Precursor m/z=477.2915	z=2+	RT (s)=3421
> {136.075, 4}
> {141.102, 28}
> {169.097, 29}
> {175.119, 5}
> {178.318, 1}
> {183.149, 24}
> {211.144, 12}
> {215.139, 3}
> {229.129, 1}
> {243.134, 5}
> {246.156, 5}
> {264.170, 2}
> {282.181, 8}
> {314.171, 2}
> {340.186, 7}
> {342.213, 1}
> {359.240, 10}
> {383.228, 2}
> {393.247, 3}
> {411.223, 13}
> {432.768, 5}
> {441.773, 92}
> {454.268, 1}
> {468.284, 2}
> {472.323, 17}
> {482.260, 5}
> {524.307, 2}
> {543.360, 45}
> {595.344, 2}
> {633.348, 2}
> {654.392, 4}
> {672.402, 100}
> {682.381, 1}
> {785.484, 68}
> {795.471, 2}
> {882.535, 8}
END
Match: APIEAILAR
Assignment confidence: confident
Alternative assignments: none in contention
PTMs: none | Monoisotopic mass: 952.5706 Da | Error: -2.2 ppm | Matched intensity: 98% | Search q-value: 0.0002 | Measured neutral mass: 952.568 Da | Residues whose order the peaks leave open: none
Ion assignments: a(2) (141.102), b(2) (169.097), y(1) (175.119), int(PI-CO) (183.149), int(PI) (211.144), int(IE-CO) (215.139), y(2)-NH3 (229.129), int(IE) (243.134), y(2) (246.156), b(3)-H2O (264.170), b(3) (282.181), int(IEA) (314.171), int(PIE) (340.186), y(3)-NH3 (342.213), y(3) (359.240), a(4) (383.228), y(7)(2+) (393.247), b(4) (411.223), y(8)-H2O(2+) (432.768), y(8)(2+) (441.773), a(5) (454.268), precursor-H2O(2+) (468.284), y(4) (472.323), b(5) (482.260), int(PIEAI) (524.307), y(5) (543.360), b(6) (595.344), y(6)-H2O (654.392), y(6) (672.402), y(7) (785.484), y(8) (882.535)

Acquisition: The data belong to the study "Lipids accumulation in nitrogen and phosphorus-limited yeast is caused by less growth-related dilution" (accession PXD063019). Organisms in this study: Yarrowia lipolytica and Rhodotorula toruloides. Sample details: strain: IFO0880; material: cells; method: label-free data-dependent acquisition, Orbitrap Fusion Lumos. Proteins were subjected to digestion with trypsin. The data were collected using HCD fragmentation.